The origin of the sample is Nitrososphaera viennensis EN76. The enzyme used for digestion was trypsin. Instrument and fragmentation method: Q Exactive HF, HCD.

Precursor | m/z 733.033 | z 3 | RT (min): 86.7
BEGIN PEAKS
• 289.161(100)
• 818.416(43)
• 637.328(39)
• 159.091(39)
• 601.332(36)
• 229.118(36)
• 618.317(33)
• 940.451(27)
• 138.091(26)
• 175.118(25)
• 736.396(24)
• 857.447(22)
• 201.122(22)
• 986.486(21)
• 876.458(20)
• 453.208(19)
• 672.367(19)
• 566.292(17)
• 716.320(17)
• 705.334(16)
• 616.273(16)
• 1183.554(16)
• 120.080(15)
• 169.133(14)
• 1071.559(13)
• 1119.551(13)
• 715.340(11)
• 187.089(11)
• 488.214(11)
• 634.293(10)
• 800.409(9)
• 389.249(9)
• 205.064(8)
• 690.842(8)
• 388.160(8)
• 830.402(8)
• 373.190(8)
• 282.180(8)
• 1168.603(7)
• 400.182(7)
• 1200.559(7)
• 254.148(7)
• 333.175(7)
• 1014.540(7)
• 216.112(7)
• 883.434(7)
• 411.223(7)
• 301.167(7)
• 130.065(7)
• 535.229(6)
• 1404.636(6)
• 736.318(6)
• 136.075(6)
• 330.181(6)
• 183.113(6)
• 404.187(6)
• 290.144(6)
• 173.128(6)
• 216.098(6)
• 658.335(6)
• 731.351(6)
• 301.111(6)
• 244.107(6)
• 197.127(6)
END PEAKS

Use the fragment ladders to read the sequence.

Neutral precursor mass: 2196.077 Da, from m/z 733.033 at charge 3+.

Reading the y ions from the C-terminus, with water plus a proton (19.018) as the start:
y1 175.118: +156.100 = R
y2 290.144: +115.026 = D
y3 453.208: +163.064 = Y
y4 566.292: +113.084 = L/I
y5 637.328: +71.036 = A
y6 736.396: +99.068 = V
y7 883.434: +147.038 = M(+15.99)
y8 940.451: +57.017 = G
y10 1183.554: +243.103 = a gap that fits D + K, or D + Q, or E + N, or G + W (order open)
End of the y ladder to MH+: 1013.53 = a gap, not read here

b series, N-terminal residue first, counted from a proton (1.007):
b? 388.160: +387.153 = a gap, not read here
b? 535.229: +147.069 = F
b? 634.293: +99.064 = V
b? 705.334: +71.041 = A
b? 818.416: +113.082 = L/I
b? 1014.540: +196.124 = a gap that fits P + V (order open)
b? 1071.559: +57.019 = G

Joining the ladders at b 1071.559 and y 940.451: 186.08 = W

Putting the steps together: [387.153]FVAL[196.124]GWGM[+15.9949]VALYDR. This is not a full sequence. L stands for leucine or isoleucine, which have the same mass.

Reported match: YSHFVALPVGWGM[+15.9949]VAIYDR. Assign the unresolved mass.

Gap 387.153 -> YSH (387.154)
Gap 196.124 -> PV (196.121)
Its calculated mass is 2196.083 Da, and the precursor gives 2196.077.

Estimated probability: 99%
Assignments: {"120.080": "immonium F", "136.075": "immonium Y", "159.091": "immonium W", "175.118": "y1", "254.148": "int(PVG)", "282.180": "int(ALP)", "290.144": "y2", "388.160": "b3", "453.208": "y3", "535.229": "b4", "566.292": "y4", "634.293": "b5", "637.328": "y5", "705.334": "b6", "731.351": "b13^2", "736.396": "y6", "800.409": "b7-H2O", "818.416": "b7", "876.458": "y8-CH4SO", "883.434": "y7", "940.451": "y8", "1014.540": "b9", "1071.559": "b10", "1119.551": "y10-CH4SO", "1183.554": "y10"}